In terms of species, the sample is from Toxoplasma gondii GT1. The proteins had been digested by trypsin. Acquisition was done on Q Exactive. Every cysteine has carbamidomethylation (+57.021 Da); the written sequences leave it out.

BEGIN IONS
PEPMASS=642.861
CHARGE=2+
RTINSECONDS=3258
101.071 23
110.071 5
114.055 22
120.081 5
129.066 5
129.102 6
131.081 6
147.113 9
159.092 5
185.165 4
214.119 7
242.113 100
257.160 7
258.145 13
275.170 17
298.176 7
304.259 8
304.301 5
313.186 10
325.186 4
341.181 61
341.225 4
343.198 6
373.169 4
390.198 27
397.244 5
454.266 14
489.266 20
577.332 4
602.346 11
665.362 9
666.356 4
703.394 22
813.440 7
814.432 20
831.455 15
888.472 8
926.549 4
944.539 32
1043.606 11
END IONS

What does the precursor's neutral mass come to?
Neutral mass: 1283.707 Da; formula: (m/z − 1.00728) × 2.

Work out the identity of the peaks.
147.113 -> y1+ +K, 275.170 -> y2+ +Q, 390.198 -> y3+ +D, 489.266 -> y4+ +V, 602.346 -> y5+ +L, 703.394 -> y6+ +T, 831.455 -> y7+ +Q, 944.539 -> y8+ +L, 1043.606 -> y9+ +V, 114.055 -> b1+ +[Acetyl]-A, 242.113 -> b2+ +Q, 341.181 -> b3+ +V, 454.266 -> b4+ +L, 129.102 -> y1-H2O+, 257.160 -> y2-H2O+, 258.145 -> y2-NH3+, 373.169 -> y3-NH3+, 343.198 -> y6-H2O++, 813.440 -> y7-H2O+, 814.432 -> y7-NH3+, 577.332 -> y10-H2O++, 665.362 -> b6-H2O+, 214.119 -> a2+, 313.186 -> a3+, 101.071 -> imm. Q

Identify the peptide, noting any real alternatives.
[Acetyl]-AQVLQTLVDQK - 99%